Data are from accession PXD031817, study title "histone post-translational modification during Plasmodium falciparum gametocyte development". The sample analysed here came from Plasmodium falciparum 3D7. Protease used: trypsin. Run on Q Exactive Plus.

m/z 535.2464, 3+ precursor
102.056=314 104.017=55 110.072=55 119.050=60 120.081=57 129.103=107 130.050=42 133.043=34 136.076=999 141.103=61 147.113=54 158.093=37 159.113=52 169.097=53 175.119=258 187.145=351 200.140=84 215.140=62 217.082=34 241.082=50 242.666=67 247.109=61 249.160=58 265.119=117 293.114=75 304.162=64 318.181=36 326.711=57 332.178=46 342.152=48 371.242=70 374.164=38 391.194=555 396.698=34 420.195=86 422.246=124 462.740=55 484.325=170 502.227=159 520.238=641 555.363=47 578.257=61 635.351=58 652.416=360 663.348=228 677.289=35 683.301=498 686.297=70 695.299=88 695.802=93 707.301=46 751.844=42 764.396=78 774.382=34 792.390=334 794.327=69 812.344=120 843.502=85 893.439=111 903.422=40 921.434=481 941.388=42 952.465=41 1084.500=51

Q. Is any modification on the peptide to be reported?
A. Modifications to report: none.

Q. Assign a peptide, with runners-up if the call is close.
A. TLRYEEEYESER - 99%

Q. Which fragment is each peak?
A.
y1 +R: 175.119
y2 +E: 304.162
y3 +S: 391.194
y4 +E: 520.238
y5 +Y: 683.301
y5^2: 342.152
y6 +E: 812.344
y7 +E: 941.388
y10^2 +RYE: 695.299
y11^2 +L: 751.844
b2 +TL: 215.140
b3 +R: 371.242
b5 +YE: 663.348
b5^2: 332.178
b6 +E: 792.390
b6^2: 396.698
b7 +E: 921.434
b8 +Y: 1084.500
y1-NH3: 158.093
y3-NH3: 374.164
y4-H2O: 502.227
y6-H2O: 794.327
y10-H2O^2: 686.297
b6-H2O: 774.382
b7-H2O: 903.422
a2: 187.145
a5: 635.351
a6: 764.396
a7: 893.439
internal ES: 217.082
internal YE-CO: 265.119
internal YE: 293.114
internal RYEE: 578.257
imm(E): 102.056
imm(Y): 136.076
y10^2+i: 695.802